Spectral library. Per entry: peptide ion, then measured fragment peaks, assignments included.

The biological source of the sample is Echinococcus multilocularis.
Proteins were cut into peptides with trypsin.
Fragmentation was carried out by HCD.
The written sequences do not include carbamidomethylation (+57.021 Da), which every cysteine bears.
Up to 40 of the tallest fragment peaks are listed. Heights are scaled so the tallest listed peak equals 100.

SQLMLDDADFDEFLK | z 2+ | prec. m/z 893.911
129.1024 17 y(1)-H2O
130.0866 8 y(1)-NH3
136.0757 12
138.0546 5
147.1128 15 y(1)
159.0916 5
169.1336 10
175.1195 5
181.0608 12
199.0712 9 b(2)-NH3
201.1230 5 internal-LD-CO
216.0979 100 b(2)
217.1365 10 internal-LM-CO
229.1187 5 internal-LD
244.1657 5
245.1323 10 internal-LM
258.1459 4
260.1964 5 y(2)
276.1554 4
284.1609 4
302.6554 6
312.1538 6 b(3)-NH3
329.1814 49 b(3)
389.2415 5
392.1469 5 internal-FDE
407.2657 8 y(3)
460.2205 6 b(4)
476.2711 5
536.3090 10 y(4)
563.3040 4
650.3325 4
651.3376 6 y(5)
798.4058 9 y(6)
875.4478 6
913.4210 5 y(7)
984.4662 9 y(8)
1099.4989 9 y(9)
1214.5234 18 y(10)
1327.6029 13 y(11)
1458.6442 8 y(12)
Match confidence: 99%

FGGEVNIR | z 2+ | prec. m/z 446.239
70.0659 19
72.0816 20 imm(V)
74.0607 4
84.0451 9 imm(E-H2O)
84.0814 8
86.0971 44 imm(L/I)
87.0556 4 imm(N)
101.0714 7
102.0551 5 imm(E)
104.0534 7
110.0715 7
115.0504 5 internal-GG
120.0811 100 imm(F)
129.1024 13
130.0861 3
136.0754 7
147.1128 7
157.0612 8
159.1126 10
175.0714 4
175.1191 20 y(1)
177.1025 9 a(2)
183.1124 7
185.1649 10
186.1236 3
187.0708 3 internal-GE
201.1237 10
203.1219 6
205.0970 8 b(2)
215.7764 10
262.1181 3 b(3)
302.6582 7
360.0263 5
452.2242 9
501.3166 9 y(4)
551.2955 8
664.3803 6
679.3340 3
687.3782 8 y(6)
744.3986 16 y(7)
Match confidence: 99%

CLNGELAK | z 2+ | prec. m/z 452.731
70.0659 22
72.0815 38
84.0452 8 imm(E-H2O)
84.0814 26 imm(K-NH3)
86.0971 69 imm(L/I)
102.0553 8 imm(E)
110.0719 16
116.0169 6
127.0866 7
129.1025 34 y(1)-H2O
130.0865 18 y(1)-NH3
133.0430 32 a(1)
136.0757 28
139.0863 6
143.1179 5
147.1128 27 y(1)
155.0813 10
155.1176 12
161.0377 13
171.1494 9
172.0720 8 internal-NG
175.1185 14
183.1129 8
185.1645 12
186.1236 7
201.1056 6
215.9456 11
215.9722 9
218.1497 19 y(2)
229.1001 22
246.1271 100 a(2)
274.1221 9 b(2)
301.1145 18 internal-NGE
302.6593 9
331.2316 11 y(3)
385.2569 7
414.2003 7 internal-LNGE
517.2985 11 y(5)
614.3161 12 y(6)-NH3
631.3414 32 y(6)
Match confidence: 99%

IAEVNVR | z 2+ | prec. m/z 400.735
60.0452 7
69.0706 5
70.0659 5
72.0816 10 imm(V)
84.0448 2 imm(E-H2O)
84.0815 7
86.0971 100 imm(L/I)
87.0560 6 imm(N)
102.0554 5 imm(E)
120.0809 18
129.1023 14
130.0864 6
136.0755 8
147.1129 10
157.1337 20 a(2)
162.0912 5
173.0917 2 internal-AE-CO
173.1285 3
175.1188 11 y(1)
183.1121 4
185.1288 11 b(2)
199.1800 3
201.0875 2 internal-AE
201.1232 3
207.1127 50
214.1182 3 internal-VN
215.1388 4
217.0818 8
235.1078 3
278.1530 7
288.1183 14
302.6537 7
343.1611 2 internal-EVN
349.1898 6
371.2057 3 y(3)-NH3
388.2296 4 y(3)
487.3001 9 y(4)
565.2646 10
616.3409 13 y(5)
687.3784 12 y(6)
Match confidence: 99%